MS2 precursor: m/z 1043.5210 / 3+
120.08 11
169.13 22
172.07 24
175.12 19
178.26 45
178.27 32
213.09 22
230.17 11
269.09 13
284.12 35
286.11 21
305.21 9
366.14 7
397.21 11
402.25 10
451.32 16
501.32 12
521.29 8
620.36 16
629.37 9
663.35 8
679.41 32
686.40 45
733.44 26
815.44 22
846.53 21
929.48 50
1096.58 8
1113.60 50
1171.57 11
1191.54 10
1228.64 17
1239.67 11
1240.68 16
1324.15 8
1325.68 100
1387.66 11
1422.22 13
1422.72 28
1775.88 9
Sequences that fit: {"NGNPVAENFRVEEFSLPDALNEGQVQVR": "fairly confident"}
Modified residues: none | Calculated mass: 3127.5323 Da | Error: +2.8 ppm | Intensity explained: 64% | Backbone bonds with an ion: 13 of 27 | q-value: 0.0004 | Organism: Mus musculus | Residues the ladder does not order: N1-G2, P4-V5, A6-L16, A19-L20, Q26-V27
Fragment matches: y(1) 175.12, y(3) 402.25, y(4) 501.32, y(5) 629.37, y(6) 686.40, y(7) 815.44, y(8) 929.48, y(10) 1113.60, y(11) 1228.64, y(12) 1325.68, y(12)^2 663.35, y(23)^2 1324.15, y(25)^2 1422.22, b(2) 172.07, b(3) 286.11, y(10)-NH3 1096.58, b(3)-NH3 269.09, b(4)-NH3 366.14, internal PD 213.09, internal PDA 284.12, internal PVAE 397.21, imm. F 120.08, y(25)^2 iso1 1422.72

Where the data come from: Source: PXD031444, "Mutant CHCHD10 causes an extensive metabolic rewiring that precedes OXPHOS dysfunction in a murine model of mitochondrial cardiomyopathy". The specimen is from Mus musculus. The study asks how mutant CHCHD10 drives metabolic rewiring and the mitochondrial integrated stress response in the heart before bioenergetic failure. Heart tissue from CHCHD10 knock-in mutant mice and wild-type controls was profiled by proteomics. The sample: material: heart. Proteins were cut into peptides with trypsin. Acquisition details: instrument Orbitrap Fusion Lumos, fragmentation HCD.